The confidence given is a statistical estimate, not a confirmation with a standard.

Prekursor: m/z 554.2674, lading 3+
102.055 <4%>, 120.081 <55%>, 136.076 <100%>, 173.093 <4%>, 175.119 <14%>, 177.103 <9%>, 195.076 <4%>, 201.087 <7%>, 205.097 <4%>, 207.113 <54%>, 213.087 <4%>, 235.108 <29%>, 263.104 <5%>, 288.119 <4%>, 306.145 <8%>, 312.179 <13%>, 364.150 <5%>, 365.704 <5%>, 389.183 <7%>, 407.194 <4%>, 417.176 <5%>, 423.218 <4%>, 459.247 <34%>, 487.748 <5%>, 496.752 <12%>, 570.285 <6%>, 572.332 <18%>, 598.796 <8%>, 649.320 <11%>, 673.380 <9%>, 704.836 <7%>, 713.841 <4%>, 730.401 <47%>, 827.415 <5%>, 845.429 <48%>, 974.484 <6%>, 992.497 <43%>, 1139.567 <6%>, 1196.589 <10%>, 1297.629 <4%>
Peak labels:
- y1 +R, 175.119
- y2 +H, 312.179
- y3 +F, 459.247
- y4 +I, 572.332
- y5 +T, 673.380
- y6 +G, 730.401
- y6^2+, 365.704
- y7 +D, 845.429
- y7^2+, 423.218
- y8 +F, 992.497
- y8^2+, 496.752
- y9 +F, 1139.567
- y9^2+, 570.285
- y10 +G, 1196.589
- y10^2+, 598.796
- y11 +T, 1297.629
- y11^2+, 649.320
- y12^2+ +E, 713.841
- b2 +YA, 235.108
- b3 +E, 364.150
- y7-H2O, 827.415
- y8-H2O, 974.484
- y8-H2O^2+, 487.748
- y12-H2O^2+, 704.836
- a2, 207.113
- AE-CO internal, 173.093
- GF-CO internal, 177.103
- AE internal, 201.087
- GF internal, 205.097
- FD internal, 263.104
- ETG internal, 288.119
- TGF internal, 306.145
- immonium E, 102.055
- immonium F, 120.081
- immonium Y, 136.076
Sequences that fit:
* YAETGFFDGTIFHR, probability 99%
Precursor mass error: +7.3 ppm
Intensity explained: 96%
Bonds covered: 12 of 13
Observed mass: 1659.780 Da
Residues whose order the peaks leave open: Y1-A2

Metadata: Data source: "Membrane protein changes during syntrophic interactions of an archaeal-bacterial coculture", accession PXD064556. The study's record names Nitratidesulfovibrio vulgaris str. Hildenborough and Methanococcus maripaludis S2. Experimental condition: treatment: monoculture; material: whole cells; medium: CCMA medium, anaerobic, 37 °C; time: stationary phase. Proteins were cut into peptides with trypsin. Measured on Orbitrap Exploris 480 (HCD).